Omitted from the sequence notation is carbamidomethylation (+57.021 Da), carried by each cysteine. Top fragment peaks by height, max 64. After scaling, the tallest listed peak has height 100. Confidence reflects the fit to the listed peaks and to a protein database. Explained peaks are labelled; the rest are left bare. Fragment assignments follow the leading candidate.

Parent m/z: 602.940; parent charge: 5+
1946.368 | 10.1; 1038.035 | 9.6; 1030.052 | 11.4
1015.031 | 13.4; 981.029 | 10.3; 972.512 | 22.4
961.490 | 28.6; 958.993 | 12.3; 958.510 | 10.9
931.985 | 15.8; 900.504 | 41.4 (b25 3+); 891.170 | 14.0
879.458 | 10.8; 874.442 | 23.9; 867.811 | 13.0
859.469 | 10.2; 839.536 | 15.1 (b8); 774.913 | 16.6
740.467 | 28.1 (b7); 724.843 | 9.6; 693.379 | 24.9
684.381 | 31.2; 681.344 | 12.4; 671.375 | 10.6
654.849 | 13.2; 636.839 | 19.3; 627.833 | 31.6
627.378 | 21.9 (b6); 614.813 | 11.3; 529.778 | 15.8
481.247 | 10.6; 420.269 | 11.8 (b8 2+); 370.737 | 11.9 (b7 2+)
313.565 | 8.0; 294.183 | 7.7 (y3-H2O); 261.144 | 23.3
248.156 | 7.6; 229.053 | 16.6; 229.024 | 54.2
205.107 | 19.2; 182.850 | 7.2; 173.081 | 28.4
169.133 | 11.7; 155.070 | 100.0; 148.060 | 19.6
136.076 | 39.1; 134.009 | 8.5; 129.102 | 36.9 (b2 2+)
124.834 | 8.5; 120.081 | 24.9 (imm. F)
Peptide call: KKGDVVIVLTGWRPGSGFTNTMRVVPVP
Confidence: 60%
Neutral mass: 3009.664 Da

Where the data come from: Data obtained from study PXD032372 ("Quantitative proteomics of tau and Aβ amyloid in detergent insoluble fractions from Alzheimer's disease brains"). Source species: Homo sapiens. Sample details: material: frontal cortex; clinical group: Alzheimer's disease. The digest was prepared with Lys-N. The instrument was Orbitrap Eclipse, and the fragmentation method was HCD.